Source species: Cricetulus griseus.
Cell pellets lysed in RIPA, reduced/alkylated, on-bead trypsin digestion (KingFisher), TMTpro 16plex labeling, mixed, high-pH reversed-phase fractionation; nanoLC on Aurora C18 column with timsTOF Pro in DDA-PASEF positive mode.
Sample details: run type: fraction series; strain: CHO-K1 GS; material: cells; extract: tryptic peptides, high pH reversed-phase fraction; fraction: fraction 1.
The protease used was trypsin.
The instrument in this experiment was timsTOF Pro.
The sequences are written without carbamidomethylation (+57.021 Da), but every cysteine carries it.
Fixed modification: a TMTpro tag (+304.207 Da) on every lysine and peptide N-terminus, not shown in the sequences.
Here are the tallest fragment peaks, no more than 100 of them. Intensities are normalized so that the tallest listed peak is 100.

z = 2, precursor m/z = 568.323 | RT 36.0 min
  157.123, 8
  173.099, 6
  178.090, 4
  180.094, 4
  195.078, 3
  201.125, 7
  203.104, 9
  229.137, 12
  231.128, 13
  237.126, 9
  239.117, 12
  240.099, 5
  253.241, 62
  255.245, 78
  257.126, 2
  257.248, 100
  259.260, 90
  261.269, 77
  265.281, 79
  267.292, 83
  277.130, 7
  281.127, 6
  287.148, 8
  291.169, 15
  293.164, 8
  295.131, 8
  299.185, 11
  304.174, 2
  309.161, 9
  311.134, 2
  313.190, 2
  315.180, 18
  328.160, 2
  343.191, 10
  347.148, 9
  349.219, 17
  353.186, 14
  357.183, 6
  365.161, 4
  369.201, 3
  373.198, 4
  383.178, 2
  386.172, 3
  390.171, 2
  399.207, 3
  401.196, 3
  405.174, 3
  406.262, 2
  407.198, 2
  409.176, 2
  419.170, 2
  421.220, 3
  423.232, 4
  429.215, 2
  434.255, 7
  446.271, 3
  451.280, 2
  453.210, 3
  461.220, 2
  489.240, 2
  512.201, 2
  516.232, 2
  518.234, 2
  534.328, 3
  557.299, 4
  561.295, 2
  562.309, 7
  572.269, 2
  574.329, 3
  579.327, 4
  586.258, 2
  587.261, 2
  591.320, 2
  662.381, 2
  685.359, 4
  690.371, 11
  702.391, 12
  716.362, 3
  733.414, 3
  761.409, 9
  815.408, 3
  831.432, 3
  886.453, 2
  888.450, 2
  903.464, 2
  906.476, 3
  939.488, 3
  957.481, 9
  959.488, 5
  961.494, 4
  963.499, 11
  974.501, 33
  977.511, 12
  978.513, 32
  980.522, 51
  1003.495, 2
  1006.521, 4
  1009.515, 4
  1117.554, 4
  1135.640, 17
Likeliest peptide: EQQALSR (90%)
PTMs: only the fixed ones | Chemical formula: C41[13C]7H83N13[15N]2O16 | Theoretical neutral mass: 1134.6318 Da | Intensity explained: 7% | Neutral mass: 1134.631 Da | Residues whose order the peaks leave open: L5-R7
Labelled peaks: 1135.640 -> parent+, 702.391 -> y6+, 690.371 -> b3+, 761.409 -> b4+, 562.309 -> b2+, 434.255 -> b1+, 685.359 -> y6-NH3+, 557.299 -> y5-NH3+, 446.271 -> y4+, 733.414 -> a4+, 574.329 -> y5+, 406.262 -> a1+, 662.381 -> a3+